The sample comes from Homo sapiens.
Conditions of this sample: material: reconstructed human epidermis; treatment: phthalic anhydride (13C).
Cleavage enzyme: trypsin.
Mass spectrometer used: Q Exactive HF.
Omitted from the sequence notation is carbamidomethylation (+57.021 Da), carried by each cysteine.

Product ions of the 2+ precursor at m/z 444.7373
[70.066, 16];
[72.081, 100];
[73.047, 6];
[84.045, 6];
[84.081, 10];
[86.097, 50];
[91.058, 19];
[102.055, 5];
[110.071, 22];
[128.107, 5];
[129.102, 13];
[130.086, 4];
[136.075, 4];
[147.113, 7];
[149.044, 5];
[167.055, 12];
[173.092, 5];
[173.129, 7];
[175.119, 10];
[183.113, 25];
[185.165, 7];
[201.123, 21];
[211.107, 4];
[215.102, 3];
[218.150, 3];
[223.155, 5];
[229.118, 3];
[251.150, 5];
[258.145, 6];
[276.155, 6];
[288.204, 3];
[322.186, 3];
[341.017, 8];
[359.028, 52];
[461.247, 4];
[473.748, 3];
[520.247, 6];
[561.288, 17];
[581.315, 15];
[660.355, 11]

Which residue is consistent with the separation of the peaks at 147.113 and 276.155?
Here the gap is 129.042, a match for glutamate (E) with its residue mass of 129.043.

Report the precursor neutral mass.
The neutral mass is 887.460 Da, from (m/z − 1.00728) × 2.

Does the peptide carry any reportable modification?
No.

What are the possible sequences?
EVVDGLEK
Confidence in the match: 0.98

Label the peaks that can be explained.
mz,ion
72.081,immonium V
84.045,immonium E-H2O
84.081,immonium K-NH3
86.097,immonium L/I
102.055,a(1)
129.102,y(1)-H2O
130.086,y(1)-NH3
147.113,y(1)
201.123,a(2)
211.107,b(2)-H2O
215.102,internal VD
229.118,b(2)
258.145,y(2)-H2O
276.155,y(2)
561.288,y(5)
660.355,y(6)

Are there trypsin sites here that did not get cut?
It has none.

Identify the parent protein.
Catechol O-methyltransferase (COMT, P21964), residues 252 to 259.

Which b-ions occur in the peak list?
b2.

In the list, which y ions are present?
y1, y2, y5 and y6.